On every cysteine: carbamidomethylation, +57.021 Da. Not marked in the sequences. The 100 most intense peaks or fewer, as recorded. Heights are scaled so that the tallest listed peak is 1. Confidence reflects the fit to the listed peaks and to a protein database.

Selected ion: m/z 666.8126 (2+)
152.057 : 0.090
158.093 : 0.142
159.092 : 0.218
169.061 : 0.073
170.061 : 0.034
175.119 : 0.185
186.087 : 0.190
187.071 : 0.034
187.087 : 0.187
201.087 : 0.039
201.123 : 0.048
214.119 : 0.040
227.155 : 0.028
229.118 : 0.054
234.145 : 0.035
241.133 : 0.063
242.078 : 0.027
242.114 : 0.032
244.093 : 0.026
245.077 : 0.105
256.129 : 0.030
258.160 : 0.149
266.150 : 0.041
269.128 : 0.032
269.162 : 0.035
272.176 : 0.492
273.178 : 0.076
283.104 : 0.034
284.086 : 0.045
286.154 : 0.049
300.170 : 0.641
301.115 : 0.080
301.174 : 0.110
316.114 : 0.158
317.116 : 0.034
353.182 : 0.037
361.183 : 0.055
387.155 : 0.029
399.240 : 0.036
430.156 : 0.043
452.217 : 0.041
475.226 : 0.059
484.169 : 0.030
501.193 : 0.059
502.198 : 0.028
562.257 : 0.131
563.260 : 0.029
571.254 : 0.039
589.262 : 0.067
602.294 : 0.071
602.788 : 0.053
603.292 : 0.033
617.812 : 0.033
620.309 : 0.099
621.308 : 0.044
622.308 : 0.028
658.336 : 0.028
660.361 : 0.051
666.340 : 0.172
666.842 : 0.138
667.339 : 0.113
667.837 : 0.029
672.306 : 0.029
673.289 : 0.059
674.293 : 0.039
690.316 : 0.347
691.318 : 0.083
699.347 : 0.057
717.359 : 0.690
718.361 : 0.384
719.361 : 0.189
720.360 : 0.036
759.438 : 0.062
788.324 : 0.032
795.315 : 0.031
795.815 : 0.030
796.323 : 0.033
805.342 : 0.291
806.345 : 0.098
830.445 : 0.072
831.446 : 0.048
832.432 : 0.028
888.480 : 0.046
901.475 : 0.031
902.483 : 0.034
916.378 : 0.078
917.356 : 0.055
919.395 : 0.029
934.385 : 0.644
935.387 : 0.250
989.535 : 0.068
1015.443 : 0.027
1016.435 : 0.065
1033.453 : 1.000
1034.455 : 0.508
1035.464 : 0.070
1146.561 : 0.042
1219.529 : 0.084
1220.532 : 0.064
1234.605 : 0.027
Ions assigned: y1 = 175.119, y3 = 361.183, y4 = 475.226, y5 = 562.257, y6 = 690.316, y7 = 805.342, y8 = 934.385, y9 = 1033.453, y10 = 1219.529, b2 = 300.170, b3 = 399.240, y1-NH3 = 158.093, y2-H2O = 286.154, y6-H2O = 672.306, y6-NH3 = 673.289, y7-NH3 = 788.324, y8-H2O = 916.378, y8-NH3 = 917.356, y9-H2O = 1015.443, y9-NH3 = 1016.435, a2 = 272.176, internal-GE-H2O = 169.061, internal-GE = 187.071, internal-VE-CO = 201.123, internal-VE = 229.118, internal-DQ = 244.093, internal-ED = 245.077, imm(W) = 159.092, a2 M+1 = 273.178, b2 M+1 = 301.174, y5 M+1 = 563.260, y6-NH3 M+1 = 674.293, y6 M+1 = 691.318, y7 M+1 = 806.345, y8 M+1 = 935.387, y9 M+1 = 1034.455, y9 M+2 = 1035.464, y10 M+1 = 1220.532
Sequences that fit:
1) IWVEDQSNGER, 99%
Modified residues: none
Molecular formula: C56H85N17O21
Mass error: +0.0 ppm
Cleavages seen: 9 of 10
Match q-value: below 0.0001
Protein: Iron-sulfur-binding protein, RdxA/RdxB/FixG family (SPO3522, Q5LMP1)
Neutral mass: 1331.611 Da
Residues whose order the peaks leave open: G9-E10
Apparently also in the isolation window: NADEALPPASMSK, charge 2, m/z 665.82; its peaks: b2 = 186.087, y2 = 234.145, b3 = 301.115, b4 = 430.156, y4 = 452.217, b5 = 501.193, y6 = 620.309, y7 = 717.359, y8 = 830.445, y9 = 901.475

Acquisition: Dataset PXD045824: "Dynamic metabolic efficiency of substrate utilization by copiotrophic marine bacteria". Species in the dataset: Alteromonas macleodii and Ruegeria pomeroyi DSS-3. The sample: strain: DSS-3; material: cells; medium: glucose + acetate. Digestion protease: trypsin. The experiment used Orbitrap Fusion as its mass spectrometer.